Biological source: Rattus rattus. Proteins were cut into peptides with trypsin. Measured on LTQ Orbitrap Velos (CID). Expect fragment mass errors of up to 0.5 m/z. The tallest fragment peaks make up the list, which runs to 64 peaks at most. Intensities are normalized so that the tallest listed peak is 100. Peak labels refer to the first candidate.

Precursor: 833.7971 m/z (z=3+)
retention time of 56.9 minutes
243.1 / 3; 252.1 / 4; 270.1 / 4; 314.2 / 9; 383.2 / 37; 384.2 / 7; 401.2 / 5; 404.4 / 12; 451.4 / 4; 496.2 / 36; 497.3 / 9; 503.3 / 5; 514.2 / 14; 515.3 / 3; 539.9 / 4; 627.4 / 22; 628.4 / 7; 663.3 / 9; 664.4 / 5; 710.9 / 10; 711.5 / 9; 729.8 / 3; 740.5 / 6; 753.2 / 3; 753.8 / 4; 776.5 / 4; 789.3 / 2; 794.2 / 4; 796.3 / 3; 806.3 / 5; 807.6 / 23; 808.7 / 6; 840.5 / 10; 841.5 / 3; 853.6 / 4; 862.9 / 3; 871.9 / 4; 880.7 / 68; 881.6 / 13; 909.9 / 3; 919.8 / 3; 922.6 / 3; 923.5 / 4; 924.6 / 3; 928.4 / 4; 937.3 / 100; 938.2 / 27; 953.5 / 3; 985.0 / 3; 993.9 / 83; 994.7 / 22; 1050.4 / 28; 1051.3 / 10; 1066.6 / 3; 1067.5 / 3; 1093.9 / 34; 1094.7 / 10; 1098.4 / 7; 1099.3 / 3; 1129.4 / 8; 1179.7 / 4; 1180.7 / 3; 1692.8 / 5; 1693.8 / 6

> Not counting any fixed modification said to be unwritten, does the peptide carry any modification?
Yes. To report: acetylation on the N-terminus and an iTRAQ 8-plex tag on K20.

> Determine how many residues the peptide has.
Residue count: 20.

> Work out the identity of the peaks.
ion	m/z
b2	243.1
b3	314.2
b4-H2O	383.2
b4-H2O 13C	384.2
b4	401.2
y4++	404.4
y1	451.4
b5-H2O	496.2
b5-H2O 13C	497.3
b5	514.2
b5 13C	515.3
y6++	539.9
b6	627.4
b6 13C	628.4
y10++	710.9
b7	740.5
y19+++	796.3
y4	807.6
y4 13C	808.7
b8	853.6
y13++	880.7
y14++	937.3
y15++	993.9
y16++	1050.4
y17++	1093.9
y18++	1129.4
b16	1692.8
b16 13C	1693.8

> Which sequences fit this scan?
(+42.01)-AEASLLLLPEAAAERDAREK(+304.21)
Assignment confidence: very strong
Not ruled out: none in contention

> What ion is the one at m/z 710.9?
m/z 710.9, ion y10++, the last 10 residues (AAAERDAREK), charge 2+.

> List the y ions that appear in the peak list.
y1, y4, y6, y10, y13, y14, y15, y16, y17, y18 and y19.

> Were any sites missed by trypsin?
Cleavage did not occur after R15 and R18; the total is 2.

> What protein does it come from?
Conserved oligomeric Golgi complex subunit 3 (Cog3, A0ABK0LEZ8, Rattus norvegicus), residues 68 to 87; it is shared, with other genes numbering 1.